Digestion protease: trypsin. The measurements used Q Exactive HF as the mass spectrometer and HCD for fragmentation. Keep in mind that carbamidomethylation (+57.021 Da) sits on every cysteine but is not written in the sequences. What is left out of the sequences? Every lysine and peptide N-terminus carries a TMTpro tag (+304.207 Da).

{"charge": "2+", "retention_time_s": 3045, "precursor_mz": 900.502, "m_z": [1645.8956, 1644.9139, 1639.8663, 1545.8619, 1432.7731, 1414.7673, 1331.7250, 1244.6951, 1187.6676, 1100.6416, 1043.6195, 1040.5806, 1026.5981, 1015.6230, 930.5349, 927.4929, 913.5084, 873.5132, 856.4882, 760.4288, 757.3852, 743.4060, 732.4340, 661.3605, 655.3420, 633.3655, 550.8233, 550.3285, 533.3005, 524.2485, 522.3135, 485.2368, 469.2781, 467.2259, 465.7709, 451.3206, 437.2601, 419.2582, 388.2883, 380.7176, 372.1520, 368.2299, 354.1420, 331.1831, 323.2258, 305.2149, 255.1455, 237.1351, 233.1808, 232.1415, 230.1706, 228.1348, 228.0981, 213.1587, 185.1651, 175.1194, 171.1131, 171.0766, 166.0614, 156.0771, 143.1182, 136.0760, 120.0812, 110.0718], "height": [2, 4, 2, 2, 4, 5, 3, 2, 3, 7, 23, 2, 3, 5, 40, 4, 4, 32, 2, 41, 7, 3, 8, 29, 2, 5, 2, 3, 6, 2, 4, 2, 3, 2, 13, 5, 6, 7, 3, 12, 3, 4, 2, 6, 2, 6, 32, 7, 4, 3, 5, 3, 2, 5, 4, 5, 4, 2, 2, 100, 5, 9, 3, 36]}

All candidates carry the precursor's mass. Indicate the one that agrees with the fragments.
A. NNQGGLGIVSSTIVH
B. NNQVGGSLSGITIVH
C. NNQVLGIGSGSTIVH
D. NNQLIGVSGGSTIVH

C. Looking at matched b and y ions, we get 12 for A, 13 for B, 21 for C and 15 for D.

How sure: 99%
Peaks accounted for: H immonium = 110.0718, internal LG-28 = 143.1182, y(1) = 156.0771, internal LG = 171.1131, internal VL-28 = 185.1651, internal VL = 213.1587, internal QV = 228.1348, y(2)-18 = 237.1351, y(2) = 255.1455, intact tag = 305.2149, y(3) = 368.2299, b(1) = 419.2582, y(4) = 469.2781, b(2) = 533.3005, a(3) = 633.3655, b(3) = 661.3605, a(4) = 732.4340, b(4)-17 = 743.4060, y(8) = 757.3852, b(4) = 760.4288, b(5)-17 = 856.4882, b(5) = 873.5132, b(6)-17 = 913.5084, y(10) = 927.4929, b(6) = 930.5349, a(7) = 1015.6230, b(7)-17 = 1026.5981, y(11) = 1040.5806, b(7) = 1043.6195, b(8) = 1100.6416, b(9) = 1187.6676, b(10) = 1244.6951, b(11) = 1331.7250, b(12)-18 = 1414.7673, b(12) = 1432.7731, b(13) = 1545.8619, b(14) = 1644.9139